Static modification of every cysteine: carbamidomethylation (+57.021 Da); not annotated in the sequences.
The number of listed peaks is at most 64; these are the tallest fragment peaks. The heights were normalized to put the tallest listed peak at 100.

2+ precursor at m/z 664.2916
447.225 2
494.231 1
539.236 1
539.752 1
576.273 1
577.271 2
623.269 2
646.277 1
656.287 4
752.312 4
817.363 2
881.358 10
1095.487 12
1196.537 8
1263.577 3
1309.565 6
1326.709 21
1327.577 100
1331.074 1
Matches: {"MTK(hib)EEEEAM(ox)K": "high, 90%"}
Modifications: hydroxyisobutyrylation on K3 and oxidation on M9; Matched intensity: 78%; Bond coverage: 6 of 9; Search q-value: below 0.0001
Fragment matches: 447.225 [b3], 494.231 [y4], 539.236 [y8-18^2+], 576.273 [b4], 623.269 [y5], 752.312 [y6], 817.363 [y7-64], 881.358 [y7], 1095.487 [y8], 1196.537 [y9], 1327.577 [p]

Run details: Organism of origin: Mus musculus. The sample: material: kidney. Enzymatic digestion was performed using trypsin. Mass spectrometer: timsTOF Pro. Fragment peaks have been charge-reduced to 1+ wherever their charge could be determined.